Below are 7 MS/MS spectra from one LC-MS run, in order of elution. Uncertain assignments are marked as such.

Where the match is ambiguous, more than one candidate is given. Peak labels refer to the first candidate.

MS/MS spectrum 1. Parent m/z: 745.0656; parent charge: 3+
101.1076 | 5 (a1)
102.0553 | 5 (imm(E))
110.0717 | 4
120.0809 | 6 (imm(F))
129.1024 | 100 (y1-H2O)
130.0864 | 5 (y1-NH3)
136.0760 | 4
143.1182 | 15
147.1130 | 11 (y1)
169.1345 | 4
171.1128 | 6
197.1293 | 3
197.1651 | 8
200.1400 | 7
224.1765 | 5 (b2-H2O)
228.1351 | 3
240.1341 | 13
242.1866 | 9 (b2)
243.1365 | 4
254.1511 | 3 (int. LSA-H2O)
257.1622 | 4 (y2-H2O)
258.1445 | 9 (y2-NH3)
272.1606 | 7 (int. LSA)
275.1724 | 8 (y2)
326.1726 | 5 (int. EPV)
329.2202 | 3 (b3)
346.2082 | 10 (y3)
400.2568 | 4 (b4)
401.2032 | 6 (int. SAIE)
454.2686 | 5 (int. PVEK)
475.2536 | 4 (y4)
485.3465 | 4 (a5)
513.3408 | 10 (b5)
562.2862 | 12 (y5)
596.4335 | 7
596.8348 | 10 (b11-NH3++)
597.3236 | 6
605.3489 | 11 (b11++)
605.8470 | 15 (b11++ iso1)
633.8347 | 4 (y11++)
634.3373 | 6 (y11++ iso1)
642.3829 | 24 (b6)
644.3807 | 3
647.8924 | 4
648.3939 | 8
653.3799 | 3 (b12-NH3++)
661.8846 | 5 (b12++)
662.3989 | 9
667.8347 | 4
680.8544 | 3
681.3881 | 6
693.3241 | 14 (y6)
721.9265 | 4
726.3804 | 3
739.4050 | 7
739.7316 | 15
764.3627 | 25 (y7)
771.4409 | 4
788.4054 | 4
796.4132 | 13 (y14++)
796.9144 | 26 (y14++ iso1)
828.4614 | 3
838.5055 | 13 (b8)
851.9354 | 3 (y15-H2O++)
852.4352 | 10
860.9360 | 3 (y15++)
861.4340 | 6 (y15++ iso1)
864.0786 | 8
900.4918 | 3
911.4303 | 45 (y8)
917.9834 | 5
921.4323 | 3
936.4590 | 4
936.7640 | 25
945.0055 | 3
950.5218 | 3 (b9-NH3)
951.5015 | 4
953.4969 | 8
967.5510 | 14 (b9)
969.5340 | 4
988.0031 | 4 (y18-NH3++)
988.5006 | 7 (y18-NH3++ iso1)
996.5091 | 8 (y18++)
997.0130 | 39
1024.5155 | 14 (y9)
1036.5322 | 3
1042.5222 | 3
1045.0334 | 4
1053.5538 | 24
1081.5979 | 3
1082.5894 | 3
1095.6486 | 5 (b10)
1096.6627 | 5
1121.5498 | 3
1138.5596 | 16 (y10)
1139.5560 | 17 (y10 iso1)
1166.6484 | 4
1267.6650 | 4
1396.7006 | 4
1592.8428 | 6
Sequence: KLSAIEPVEKNIFAMSEAQK (prob. 90%)

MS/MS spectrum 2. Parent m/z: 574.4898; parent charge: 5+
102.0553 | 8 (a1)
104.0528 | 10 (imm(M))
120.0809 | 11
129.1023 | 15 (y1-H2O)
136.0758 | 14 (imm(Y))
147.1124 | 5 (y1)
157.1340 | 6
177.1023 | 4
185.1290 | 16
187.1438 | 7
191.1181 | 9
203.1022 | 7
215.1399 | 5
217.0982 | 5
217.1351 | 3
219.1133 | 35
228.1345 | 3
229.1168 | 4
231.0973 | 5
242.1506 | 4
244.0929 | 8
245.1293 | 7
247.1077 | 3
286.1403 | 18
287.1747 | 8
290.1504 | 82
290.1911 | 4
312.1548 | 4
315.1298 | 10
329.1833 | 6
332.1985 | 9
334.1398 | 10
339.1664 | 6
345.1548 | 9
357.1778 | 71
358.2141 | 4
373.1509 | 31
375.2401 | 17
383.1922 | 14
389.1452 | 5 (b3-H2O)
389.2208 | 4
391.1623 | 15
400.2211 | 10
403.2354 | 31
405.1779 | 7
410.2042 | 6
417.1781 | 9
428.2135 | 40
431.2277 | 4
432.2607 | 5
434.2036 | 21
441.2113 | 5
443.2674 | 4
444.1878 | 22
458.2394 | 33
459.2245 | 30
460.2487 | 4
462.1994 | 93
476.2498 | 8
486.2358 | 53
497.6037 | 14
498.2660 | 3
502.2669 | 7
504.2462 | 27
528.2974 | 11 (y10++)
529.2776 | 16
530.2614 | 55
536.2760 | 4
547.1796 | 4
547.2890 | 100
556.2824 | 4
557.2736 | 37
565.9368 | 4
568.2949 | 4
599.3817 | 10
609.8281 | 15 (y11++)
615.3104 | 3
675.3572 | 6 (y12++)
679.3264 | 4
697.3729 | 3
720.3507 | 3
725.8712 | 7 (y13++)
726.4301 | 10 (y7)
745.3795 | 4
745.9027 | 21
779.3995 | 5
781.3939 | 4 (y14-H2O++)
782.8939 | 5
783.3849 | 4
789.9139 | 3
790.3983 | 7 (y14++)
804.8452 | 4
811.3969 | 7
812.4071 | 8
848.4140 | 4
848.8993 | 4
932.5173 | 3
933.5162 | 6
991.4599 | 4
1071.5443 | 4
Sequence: EYNVLKENDALETMYSEIGSKHAVK (prob. 90%)

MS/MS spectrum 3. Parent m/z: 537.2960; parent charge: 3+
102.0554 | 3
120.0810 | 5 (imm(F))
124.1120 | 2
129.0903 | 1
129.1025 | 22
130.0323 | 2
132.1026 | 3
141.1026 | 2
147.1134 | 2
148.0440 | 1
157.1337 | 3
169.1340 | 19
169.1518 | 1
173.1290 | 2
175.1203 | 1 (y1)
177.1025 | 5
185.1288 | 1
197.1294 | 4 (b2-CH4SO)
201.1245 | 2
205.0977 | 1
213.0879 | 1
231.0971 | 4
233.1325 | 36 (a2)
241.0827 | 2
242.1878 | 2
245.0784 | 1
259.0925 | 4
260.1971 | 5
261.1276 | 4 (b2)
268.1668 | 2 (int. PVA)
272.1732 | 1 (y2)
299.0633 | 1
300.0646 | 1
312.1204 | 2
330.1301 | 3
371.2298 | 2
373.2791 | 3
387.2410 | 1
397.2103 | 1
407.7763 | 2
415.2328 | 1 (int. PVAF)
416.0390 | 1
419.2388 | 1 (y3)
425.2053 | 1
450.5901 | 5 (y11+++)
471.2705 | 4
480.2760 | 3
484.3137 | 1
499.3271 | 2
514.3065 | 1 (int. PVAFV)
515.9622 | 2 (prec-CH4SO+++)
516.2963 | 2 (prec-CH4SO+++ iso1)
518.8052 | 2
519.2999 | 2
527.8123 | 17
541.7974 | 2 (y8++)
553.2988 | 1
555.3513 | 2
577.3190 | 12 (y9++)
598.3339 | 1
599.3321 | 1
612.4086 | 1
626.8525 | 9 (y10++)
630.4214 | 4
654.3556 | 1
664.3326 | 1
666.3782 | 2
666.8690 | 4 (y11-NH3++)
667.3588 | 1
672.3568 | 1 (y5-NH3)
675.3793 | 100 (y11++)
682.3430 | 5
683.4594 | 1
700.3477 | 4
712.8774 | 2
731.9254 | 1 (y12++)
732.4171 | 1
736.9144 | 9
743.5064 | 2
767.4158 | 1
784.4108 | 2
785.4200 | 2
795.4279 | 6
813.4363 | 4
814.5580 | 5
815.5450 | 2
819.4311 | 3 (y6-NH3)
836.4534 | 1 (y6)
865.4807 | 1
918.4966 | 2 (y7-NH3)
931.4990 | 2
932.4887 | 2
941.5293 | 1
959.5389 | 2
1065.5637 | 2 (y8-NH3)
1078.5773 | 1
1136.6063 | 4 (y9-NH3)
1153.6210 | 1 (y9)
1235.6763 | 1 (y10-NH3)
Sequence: M[Oxidation]IPVAFVFNRFPR (prob. 99%)

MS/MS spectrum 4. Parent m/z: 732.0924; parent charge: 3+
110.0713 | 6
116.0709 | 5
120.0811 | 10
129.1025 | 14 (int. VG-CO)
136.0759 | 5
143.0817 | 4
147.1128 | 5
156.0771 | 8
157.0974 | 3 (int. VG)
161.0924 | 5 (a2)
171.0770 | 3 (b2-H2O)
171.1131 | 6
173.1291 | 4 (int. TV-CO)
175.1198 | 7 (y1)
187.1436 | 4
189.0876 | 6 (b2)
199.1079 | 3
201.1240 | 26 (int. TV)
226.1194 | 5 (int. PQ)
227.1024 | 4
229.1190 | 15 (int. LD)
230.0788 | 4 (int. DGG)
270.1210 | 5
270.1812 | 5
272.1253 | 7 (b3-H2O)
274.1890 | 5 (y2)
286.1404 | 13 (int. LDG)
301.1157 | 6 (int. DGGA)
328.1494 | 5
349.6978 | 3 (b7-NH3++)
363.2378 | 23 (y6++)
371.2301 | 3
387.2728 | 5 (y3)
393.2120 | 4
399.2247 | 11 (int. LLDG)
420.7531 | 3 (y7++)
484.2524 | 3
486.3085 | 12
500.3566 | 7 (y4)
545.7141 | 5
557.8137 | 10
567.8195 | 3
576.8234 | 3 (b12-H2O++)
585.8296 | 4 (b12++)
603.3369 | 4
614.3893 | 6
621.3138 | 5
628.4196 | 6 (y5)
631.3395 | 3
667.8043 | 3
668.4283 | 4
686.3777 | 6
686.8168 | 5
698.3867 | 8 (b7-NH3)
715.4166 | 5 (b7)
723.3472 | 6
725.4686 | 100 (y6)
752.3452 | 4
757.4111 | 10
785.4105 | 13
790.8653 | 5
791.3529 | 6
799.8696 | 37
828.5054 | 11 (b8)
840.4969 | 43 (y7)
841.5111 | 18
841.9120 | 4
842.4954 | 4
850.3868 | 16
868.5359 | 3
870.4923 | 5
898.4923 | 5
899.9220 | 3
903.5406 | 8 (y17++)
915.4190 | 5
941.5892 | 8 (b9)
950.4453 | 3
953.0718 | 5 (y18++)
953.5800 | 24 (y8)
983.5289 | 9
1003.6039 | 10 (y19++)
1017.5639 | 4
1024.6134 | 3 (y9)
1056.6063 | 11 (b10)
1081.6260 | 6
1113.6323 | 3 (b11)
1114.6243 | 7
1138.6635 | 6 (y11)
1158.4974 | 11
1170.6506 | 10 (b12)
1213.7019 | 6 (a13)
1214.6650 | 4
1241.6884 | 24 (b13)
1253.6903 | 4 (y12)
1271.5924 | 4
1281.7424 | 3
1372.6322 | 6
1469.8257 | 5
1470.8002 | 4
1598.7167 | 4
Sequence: STTVGRLLLDGGAIDPQLIVR (prob. 99%)

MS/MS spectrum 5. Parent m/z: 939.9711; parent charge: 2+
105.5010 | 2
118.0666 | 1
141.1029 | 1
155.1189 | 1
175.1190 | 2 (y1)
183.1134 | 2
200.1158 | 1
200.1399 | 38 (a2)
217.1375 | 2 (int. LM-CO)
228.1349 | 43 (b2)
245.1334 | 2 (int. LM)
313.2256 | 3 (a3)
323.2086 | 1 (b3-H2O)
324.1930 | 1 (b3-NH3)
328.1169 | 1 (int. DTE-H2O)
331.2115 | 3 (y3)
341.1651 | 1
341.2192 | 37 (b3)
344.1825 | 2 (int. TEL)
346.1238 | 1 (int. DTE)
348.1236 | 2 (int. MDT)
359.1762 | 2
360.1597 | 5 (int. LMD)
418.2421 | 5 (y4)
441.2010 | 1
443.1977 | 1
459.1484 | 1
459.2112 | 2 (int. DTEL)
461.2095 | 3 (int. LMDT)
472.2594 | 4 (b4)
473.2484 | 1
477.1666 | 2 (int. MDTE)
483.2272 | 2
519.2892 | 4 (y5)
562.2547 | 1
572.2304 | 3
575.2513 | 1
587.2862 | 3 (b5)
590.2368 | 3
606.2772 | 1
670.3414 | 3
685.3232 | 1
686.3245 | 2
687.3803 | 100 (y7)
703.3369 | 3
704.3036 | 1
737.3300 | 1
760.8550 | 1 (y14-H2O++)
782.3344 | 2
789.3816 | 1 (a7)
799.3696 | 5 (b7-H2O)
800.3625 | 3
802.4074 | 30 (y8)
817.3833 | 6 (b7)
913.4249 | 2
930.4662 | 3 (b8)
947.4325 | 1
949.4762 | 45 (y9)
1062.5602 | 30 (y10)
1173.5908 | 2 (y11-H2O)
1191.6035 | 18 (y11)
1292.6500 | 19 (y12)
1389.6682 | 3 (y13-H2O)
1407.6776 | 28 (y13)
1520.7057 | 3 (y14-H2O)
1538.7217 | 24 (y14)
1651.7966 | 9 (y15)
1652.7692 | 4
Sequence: NILMDTELFDPATSGVR (prob. 50%); alternatively NLLMDTELFDPATSGVR (prob. 50%)

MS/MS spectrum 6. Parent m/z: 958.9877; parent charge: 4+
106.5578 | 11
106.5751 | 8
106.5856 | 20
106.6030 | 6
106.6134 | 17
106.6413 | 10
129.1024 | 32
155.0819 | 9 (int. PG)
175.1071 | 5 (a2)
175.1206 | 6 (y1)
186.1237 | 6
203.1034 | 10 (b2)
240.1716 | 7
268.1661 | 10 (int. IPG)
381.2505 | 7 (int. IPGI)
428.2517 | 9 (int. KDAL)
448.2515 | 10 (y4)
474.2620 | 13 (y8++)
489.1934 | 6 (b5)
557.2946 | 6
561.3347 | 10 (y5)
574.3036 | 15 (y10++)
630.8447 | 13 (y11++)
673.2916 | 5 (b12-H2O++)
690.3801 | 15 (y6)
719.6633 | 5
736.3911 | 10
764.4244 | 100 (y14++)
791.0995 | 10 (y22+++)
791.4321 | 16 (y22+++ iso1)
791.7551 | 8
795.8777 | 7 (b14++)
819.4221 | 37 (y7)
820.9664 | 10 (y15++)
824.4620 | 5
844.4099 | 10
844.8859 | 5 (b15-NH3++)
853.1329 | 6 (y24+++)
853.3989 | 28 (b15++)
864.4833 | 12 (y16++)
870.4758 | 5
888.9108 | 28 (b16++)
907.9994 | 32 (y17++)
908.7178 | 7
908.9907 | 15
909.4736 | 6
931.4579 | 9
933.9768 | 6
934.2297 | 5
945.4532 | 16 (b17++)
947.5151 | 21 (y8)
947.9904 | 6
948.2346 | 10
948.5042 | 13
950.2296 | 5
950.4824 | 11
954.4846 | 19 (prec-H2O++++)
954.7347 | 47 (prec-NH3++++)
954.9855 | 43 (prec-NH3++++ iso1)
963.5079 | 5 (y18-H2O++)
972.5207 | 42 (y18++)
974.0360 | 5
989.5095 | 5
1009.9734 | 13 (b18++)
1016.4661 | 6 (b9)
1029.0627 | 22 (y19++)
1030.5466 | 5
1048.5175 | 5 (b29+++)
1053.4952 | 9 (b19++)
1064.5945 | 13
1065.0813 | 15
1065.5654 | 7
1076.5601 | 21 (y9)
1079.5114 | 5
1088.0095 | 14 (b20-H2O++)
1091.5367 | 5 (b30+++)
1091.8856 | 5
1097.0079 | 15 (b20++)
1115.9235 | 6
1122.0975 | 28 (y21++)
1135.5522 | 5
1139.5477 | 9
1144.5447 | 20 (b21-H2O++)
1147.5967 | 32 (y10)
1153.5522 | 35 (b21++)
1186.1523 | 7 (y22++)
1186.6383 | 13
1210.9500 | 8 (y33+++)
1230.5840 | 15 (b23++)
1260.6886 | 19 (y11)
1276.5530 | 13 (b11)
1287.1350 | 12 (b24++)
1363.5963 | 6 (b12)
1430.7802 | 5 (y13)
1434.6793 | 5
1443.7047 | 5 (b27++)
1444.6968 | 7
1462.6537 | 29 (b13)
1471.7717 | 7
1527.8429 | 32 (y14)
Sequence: TTGNDLEERMESVKDALESSIPGIIAEKEEISSVR (prob. 99%)

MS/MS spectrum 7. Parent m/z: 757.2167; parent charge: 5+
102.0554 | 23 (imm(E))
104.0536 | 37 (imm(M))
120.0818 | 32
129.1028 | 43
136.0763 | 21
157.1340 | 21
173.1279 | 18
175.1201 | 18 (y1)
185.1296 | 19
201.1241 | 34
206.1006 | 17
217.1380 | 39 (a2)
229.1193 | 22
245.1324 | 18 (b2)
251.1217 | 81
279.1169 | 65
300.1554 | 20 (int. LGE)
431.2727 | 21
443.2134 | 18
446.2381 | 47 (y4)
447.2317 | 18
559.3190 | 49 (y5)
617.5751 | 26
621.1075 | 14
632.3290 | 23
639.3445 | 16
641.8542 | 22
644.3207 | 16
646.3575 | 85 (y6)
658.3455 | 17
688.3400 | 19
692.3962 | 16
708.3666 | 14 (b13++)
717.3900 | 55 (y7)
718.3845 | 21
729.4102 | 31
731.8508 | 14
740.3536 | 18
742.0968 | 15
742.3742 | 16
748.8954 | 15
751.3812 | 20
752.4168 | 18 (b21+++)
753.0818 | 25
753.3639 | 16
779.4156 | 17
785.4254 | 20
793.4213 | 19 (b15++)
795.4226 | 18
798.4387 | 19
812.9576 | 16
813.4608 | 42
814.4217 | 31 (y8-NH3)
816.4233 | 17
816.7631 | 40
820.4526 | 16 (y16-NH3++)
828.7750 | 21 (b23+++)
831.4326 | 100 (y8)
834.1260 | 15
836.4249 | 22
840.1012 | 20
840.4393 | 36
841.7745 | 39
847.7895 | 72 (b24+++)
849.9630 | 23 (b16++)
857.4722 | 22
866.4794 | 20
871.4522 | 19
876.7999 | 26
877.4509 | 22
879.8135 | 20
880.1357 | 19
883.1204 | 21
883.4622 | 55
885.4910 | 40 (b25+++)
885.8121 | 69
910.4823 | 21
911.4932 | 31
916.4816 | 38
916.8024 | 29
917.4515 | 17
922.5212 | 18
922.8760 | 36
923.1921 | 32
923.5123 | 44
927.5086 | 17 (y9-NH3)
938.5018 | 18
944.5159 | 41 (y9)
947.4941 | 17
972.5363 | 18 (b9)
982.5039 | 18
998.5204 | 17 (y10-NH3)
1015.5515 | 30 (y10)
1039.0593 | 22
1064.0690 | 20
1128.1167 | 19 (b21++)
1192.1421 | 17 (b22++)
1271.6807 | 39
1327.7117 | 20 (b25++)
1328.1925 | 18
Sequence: MLGEDGKKINEVTGLIKDIAEQTGLLALNASIEAAR (prob. 99%)

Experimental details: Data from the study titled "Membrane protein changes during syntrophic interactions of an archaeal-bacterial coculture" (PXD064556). Organisms in this study: Nitratidesulfovibrio vulgaris str. Hildenborough and Methanococcus maripaludis S2. Sample details: treatment: monoculture; material: whole cells; medium: CCMA medium, anaerobic, 37 °C; time: stationary phase. The sample was digested using trypsin. Instrument: Orbitrap Exploris 480 (fragmentation by HCD).